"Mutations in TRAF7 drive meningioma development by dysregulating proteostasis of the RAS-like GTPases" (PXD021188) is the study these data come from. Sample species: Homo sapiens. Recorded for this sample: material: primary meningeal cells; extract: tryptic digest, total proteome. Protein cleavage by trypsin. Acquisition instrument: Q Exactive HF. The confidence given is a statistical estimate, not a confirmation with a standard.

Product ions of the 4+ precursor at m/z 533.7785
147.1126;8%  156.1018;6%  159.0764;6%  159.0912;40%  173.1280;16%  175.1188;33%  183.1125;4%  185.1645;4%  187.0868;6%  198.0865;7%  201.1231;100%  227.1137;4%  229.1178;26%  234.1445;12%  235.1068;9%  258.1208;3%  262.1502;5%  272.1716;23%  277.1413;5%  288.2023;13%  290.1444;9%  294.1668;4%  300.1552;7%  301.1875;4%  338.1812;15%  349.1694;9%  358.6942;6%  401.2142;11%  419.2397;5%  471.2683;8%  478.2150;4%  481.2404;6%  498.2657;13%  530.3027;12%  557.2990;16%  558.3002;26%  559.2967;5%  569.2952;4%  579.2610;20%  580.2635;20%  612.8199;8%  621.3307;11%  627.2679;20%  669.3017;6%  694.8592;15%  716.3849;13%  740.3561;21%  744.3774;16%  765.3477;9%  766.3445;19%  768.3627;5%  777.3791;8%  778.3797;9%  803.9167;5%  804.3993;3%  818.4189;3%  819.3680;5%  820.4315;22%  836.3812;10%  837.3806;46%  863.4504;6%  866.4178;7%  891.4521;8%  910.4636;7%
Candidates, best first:
1. SRLNSWFQHRPPGAPPER	confident
Mods: none
Calculated monoisotopic mass: 2131.0824 Da
Share of listed intensity explained: 33%
Organism: Homo sapiens
Order not fixed by the main ion series: S1-N4, H9-R10, P11-A14, P16-E17
Fragment ions: 159.0912 (W immonium); 175.1188 (y1); 558.3002 (b5); 820.4315 (y8); 744.3774 (b6); 557.2990 (y10^2+); 694.8592 (y12^2+); 498.2657 (y4); 716.3849 (a6); 530.3027 (a5); 621.3307 (y11^2+); 401.2142 (y3); 891.4521 (b7); 471.2683 (b4); 612.8199 (y11-17^2+); 863.4504 (a7); 481.2404 (y4-17); 569.2952 (int. FQHR); 227.1137 (b2-17)